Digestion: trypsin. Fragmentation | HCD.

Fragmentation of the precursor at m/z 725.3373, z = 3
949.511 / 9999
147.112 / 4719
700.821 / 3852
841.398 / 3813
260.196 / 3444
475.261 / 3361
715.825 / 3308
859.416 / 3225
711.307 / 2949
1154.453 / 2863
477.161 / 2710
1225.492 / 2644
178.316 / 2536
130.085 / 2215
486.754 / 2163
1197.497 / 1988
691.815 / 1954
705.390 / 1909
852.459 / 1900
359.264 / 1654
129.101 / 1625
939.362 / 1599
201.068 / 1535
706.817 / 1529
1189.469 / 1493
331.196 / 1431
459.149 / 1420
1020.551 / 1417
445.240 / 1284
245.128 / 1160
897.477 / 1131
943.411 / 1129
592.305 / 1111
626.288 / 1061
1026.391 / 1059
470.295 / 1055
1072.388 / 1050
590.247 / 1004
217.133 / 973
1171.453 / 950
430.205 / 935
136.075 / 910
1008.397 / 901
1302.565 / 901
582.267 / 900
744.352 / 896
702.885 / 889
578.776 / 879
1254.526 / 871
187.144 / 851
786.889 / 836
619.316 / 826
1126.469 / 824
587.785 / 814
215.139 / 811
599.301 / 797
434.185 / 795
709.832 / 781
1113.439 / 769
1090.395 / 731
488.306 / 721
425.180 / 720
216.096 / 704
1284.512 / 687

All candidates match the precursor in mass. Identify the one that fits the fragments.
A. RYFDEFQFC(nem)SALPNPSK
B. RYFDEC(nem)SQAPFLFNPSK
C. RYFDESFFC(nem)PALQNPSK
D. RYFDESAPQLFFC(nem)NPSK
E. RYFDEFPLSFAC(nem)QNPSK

B, that is, RYFDEC(nem)SQAPFLFNPSK. Matched b and y ions: 5 for A, 15 for B, 5 for C, 5 for D and 5 for E.

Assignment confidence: 99%
Interpreted peaks: 147.112 y_1, 331.196 y_3, 445.240 y_4, 592.305 y_5, 705.390 y_6, 852.459 y_7, 949.511 y_8, 475.261 y_8++, 1020.551 y_9, 582.267 b_4, 711.307 b_5, 939.362 b_6, 1026.391 b_7, 1154.453 b_8, 1225.492 b_9, 129.101 y_1-H2O, 130.085 y_1-NH3, 1197.497 a_9, 136.075 imm Y